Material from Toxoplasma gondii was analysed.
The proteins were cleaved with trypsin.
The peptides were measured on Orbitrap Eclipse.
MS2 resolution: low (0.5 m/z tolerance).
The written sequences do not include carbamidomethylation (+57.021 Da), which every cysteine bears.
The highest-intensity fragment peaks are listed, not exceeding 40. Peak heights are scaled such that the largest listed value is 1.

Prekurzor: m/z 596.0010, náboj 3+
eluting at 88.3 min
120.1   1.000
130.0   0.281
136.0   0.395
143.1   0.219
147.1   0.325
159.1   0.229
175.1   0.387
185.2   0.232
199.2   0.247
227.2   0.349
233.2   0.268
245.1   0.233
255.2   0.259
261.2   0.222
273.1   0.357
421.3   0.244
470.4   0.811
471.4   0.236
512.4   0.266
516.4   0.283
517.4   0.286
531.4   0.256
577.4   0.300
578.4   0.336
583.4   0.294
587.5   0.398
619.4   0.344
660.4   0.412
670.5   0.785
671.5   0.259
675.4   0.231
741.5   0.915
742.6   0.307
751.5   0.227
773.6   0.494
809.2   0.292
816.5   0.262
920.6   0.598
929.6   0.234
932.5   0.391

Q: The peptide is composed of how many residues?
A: 17 residues long.

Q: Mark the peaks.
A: 175.1 (y1 +R), 470.4 (y4 +PVV), 583.4 (y5 +L), 670.5 (y6 +S), 741.5 (y7 +A), 751.5 (y14(2+)), 512.4 (b5), 932.5 (b9), 120.1 (Imm-F), 471.4 (y4 isotope), 671.5 (y6 isotope), 742.6 (y7 isotope)

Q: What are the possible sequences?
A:
1) VQGNLFASDIASLPVVR [0.99]

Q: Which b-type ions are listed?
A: b5 and b9.

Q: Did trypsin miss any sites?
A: None.